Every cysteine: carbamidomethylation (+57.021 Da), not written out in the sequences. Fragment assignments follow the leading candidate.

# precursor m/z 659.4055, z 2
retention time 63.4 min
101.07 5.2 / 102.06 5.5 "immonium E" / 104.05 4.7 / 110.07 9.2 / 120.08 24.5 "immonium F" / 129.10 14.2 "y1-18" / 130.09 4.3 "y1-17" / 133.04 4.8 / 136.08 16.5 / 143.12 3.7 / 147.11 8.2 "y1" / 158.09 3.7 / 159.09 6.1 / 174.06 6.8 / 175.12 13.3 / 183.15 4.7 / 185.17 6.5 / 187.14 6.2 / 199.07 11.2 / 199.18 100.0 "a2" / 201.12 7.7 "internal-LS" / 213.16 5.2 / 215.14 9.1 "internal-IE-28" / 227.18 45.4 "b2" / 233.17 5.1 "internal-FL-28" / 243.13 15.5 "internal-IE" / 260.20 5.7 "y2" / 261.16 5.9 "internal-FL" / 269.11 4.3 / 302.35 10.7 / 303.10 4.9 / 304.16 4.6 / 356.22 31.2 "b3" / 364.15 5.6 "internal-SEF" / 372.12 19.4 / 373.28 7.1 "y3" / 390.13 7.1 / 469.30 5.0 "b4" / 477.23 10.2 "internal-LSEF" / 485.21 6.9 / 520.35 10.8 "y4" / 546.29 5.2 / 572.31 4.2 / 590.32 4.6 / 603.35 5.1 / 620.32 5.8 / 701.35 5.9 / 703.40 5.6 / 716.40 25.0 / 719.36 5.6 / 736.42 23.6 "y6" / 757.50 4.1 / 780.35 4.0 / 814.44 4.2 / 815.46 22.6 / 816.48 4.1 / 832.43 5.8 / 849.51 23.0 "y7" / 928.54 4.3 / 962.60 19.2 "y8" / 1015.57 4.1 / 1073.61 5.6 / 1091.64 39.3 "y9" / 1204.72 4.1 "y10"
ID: IIELLSEFLLK
Estimated probability: 99%
Close rivals: none
Formula: C64H108N12O17
Explained intensity: 60%
Cleavages seen: 9 of 10
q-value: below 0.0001
Measured neutral mass: 1316.796 Da

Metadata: Organism of origin: Giardia duodenalis assemblage B. Protease: trypsin. Fragmentation was carried out by HCD, with Q Exactive HF as the instrument.